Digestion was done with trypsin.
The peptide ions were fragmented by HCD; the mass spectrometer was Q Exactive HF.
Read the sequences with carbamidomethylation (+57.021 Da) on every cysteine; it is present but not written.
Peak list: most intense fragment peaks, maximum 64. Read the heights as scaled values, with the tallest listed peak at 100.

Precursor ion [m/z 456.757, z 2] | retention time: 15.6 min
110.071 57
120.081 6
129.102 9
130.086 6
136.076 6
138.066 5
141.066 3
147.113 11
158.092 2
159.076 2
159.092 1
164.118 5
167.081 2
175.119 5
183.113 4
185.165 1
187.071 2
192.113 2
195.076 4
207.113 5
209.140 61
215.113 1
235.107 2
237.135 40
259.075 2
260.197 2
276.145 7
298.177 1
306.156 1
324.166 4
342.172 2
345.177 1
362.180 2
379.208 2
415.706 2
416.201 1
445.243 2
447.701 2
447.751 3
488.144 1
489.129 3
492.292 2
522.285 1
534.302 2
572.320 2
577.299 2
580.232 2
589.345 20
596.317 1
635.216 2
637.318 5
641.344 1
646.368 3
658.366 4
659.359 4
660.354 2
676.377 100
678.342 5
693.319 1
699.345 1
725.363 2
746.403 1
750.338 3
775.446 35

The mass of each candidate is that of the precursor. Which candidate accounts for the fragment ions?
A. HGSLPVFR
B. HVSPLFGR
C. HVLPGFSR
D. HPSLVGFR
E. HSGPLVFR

Answer B: HVSPLFGR. Count the b and y ions that match: 2 for A, 9 for B, 4 for C, 4 for D and 2 for E.

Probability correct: 0.99
What each peak is: 110.071 immonium H | 120.081 immonium F | 158.092 y1-NH3 | 175.119 y1 | 209.140 a2 | 215.113 y2-NH3 | 237.135 b2 | 298.177 internal SPL | 306.156 b3-H2O | 324.166 b3 | 362.180 y3-NH3 | 379.208 y3 | 445.243 internal SPLF | 447.751 precursor-H2O^2 | 492.292 y4 | 534.302 b5 | 572.320 y5-NH3 | 589.345 y5 | 658.366 y6-H2O | 676.377 y6 | 775.446 y7